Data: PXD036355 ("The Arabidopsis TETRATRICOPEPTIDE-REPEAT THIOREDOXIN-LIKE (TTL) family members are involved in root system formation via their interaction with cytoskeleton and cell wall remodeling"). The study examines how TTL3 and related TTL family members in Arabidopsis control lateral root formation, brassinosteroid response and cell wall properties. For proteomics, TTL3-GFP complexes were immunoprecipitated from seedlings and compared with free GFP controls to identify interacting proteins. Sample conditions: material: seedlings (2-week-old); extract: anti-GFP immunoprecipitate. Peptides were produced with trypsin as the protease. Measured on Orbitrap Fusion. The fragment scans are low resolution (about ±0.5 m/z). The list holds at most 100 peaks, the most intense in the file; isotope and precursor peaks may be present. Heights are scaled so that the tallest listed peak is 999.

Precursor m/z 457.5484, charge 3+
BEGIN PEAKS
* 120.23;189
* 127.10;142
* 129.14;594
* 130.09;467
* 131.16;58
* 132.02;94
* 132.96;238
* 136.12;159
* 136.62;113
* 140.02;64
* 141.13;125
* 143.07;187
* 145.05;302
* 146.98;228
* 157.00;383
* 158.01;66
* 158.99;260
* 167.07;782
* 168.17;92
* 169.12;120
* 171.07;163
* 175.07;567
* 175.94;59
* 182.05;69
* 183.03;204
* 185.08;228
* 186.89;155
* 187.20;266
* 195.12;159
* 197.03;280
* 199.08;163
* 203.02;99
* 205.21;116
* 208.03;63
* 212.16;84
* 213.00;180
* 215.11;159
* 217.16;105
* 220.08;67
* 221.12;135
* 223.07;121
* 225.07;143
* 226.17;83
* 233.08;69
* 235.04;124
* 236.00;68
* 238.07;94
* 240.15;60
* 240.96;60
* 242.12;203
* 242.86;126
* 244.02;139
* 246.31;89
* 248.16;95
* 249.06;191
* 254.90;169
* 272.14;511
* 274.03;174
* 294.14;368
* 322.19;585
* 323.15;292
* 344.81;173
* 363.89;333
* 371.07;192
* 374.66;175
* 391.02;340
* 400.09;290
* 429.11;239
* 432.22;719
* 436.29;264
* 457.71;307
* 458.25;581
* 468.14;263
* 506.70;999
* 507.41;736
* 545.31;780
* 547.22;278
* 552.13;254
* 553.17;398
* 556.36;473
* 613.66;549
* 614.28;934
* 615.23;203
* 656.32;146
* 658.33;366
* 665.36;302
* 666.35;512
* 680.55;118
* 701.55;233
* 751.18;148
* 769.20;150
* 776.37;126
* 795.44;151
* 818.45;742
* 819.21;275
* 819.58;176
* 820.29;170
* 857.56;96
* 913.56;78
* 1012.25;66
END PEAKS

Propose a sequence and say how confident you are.
GSDVH[Carbamidomethyl]C[Carbamidomethyl]ILC[Carbamidomethyl]PR
How sure: high

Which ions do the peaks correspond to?
145.05 is b2, 157.00 is y1-H2O, 175.07 is y1, 272.14 is y2, 432.22 is y3, 506.70 is y7(2+), 545.31 is y4, 553.17 is b5, 556.36 is y8(2+), 614.28 is y9(2+), 658.33 is y5, 818.45 is y6

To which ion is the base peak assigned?
You are looking at y7(2+) at m/z 506.70, which corresponds to the last 7 residues (HCILCPR), charge 2+.